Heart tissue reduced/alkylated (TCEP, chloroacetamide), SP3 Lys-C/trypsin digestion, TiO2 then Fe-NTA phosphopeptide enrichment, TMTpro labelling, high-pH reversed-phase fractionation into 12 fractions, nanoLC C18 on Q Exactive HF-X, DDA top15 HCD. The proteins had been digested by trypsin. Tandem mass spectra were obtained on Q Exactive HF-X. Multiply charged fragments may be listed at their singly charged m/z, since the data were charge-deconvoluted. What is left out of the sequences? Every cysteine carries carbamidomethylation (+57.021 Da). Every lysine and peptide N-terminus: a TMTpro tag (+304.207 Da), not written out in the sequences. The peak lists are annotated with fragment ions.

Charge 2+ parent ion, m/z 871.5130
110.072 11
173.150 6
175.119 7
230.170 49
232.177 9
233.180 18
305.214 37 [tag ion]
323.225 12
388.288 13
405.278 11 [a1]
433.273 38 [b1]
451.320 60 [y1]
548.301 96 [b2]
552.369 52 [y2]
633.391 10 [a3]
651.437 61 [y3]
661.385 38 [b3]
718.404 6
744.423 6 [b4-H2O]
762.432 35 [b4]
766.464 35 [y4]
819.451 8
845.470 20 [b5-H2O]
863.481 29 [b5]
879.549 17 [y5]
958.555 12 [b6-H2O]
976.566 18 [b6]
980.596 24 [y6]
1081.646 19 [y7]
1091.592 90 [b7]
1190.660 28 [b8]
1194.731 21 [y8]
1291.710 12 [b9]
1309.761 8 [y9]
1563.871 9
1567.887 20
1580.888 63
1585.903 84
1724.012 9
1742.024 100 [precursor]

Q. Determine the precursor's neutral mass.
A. Multiplying (m/z − 1.00728) by 2 gives a neutral mass of 1741.011 Da.

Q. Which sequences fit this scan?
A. QDLTTLDVTK
Conf.: 99%

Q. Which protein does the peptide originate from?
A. Eukaryotic translation initiation factor 2 subunit 3B (EIF2S3B, Q2VIR3), residues 18 to 27 (not unique: other genes encoding it, 1).

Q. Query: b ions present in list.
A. b1, b2, b3, b4, b5, b6, b7, b8 and b9.